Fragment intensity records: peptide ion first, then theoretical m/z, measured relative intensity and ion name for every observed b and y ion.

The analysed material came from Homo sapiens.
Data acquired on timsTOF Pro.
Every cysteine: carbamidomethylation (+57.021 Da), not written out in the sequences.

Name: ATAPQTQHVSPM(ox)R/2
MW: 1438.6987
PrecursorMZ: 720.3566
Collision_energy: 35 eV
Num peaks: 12
419.207 68 y3
506.239 64 y4
570.288 100 b6
605.308 72 y5
742.366 75 y6
835.406 77 b8
870.425 54 y7
934.474 27 b9
971.473 71 y8
1021.506 60 b10
1099.531 81 y9
1196.584 37 y10

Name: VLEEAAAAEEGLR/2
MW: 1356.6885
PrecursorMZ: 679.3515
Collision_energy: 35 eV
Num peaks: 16
342.202 42 b3
345.224 34 y3
471.245 28 b4
474.267 24 y4
542.282 28 b5
603.310 29 y5
613.319 19 b6
674.347 37 y6
684.356 22 b7
745.384 79 y7
755.393 31 b8
816.421 34 y8
887.458 100 y9
1016.501 36 y10
1145.543 4 y11
1258.627 33 y12

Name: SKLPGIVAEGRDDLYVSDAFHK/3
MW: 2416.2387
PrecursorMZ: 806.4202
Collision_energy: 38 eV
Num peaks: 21
329.218 31 b3
502.277 18 y4
540.280 14 y9 2+
596.377 10 b6
655.307 15 y11 2+
695.445 13 b7
704.336 23 y6
726.396 14 b14 2+
803.405 10 y7
807.928 13 b15 2+
861.908 17 y15 2+
911.442 20 y16 2+
958.492 14 b18 2+
966.468 16 y8
967.984 12 y17 2+
996.495 11 y18 2+
1045.021 100 y19 2+
1067.544 11 b20 2+
1079.552 17 y9
1101.563 12 y20 2+
1309.606 2 y11

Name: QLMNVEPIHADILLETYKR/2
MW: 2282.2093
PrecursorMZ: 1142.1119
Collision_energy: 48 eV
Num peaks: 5
715.344 69 b6
1133.577 45 b10
1221.684 100 y10
1358.743 34 y11
1568.880 75 y13

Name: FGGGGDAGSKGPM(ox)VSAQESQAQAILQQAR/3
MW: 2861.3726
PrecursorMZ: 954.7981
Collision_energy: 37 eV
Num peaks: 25
374.215 38 y3
502.273 36 y4
562.226 39 b7
607.336 92 y11 2+
615.357 86 y5
728.441 65 y6
760.844 93 b17 2+
771.405 69 y14 2+
799.478 53 y7
927.537 100 y8
932.910 79 b20 2+
968.429 81 b21 2+
988.448 58 b12
998.574 33 y9
1032.458 62 b22 2+
1124.519 24 b24 2+
1126.633 48 y10
1135.484 50 b13
1151.084 31 y22 2+
1181.061 82 b25 2+
1234.552 15 b14
1245.090 46 b26 2+
1321.584 30 b15
1342.707 69 y12
1541.803 48 y14

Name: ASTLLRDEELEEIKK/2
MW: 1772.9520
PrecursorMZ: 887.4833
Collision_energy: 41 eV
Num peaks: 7
517.334 82 y4
757.420 44 b7
886.463 64 b8
888.504 100 y7
1015.505 56 b9
1128.589 70 b10
1386.675 85 b12

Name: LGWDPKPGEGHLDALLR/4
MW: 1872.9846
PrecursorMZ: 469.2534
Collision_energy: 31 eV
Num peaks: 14
401.287 28 y3
419.251 35 y7 2+
447.761 55 y8 2+
472.219 34 b4
472.324 45 y4
540.793 51 y10 2+
587.351 84 y5
589.320 39 y11 2+
700.435 100 y6
837.494 28 y7
894.516 29 y8
1023.558 22 y9
1080.580 8 y10
1177.632 17 y11

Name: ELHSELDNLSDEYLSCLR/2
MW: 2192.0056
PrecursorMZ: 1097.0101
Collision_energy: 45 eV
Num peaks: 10
448.234 89 y3
467.225 70 b4
535.266 100 y4
648.350 96 y5
709.352 72 b6
811.413 49 y6
824.378 83 b7
940.456 64 y7
1051.505 47 b9
1142.515 56 y9

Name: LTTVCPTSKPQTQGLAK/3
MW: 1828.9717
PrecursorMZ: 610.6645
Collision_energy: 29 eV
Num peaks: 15
388.255 84 y4
415.255 62 b4
617.362 46 y6
628.354 100 y12 2+
708.369 87 y13 2+
745.420 25 y7
757.903 49 y14 2+
808.427 87 y15 2+
842.440 51 b16 2+
842.473 61 y8
858.951 61 y16 2+
970.568 49 y9
1057.600 44 y10
1158.648 28 y11
1255.700 51 y12

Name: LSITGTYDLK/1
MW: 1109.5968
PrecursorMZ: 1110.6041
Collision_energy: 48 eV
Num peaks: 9
375.224 90 y3
415.255 100 b4
538.287 58 y4
639.335 58 y5
736.388 50 b7
797.404 49 y7
851.415 64 b8
964.499 45 b9
997.520 83 y9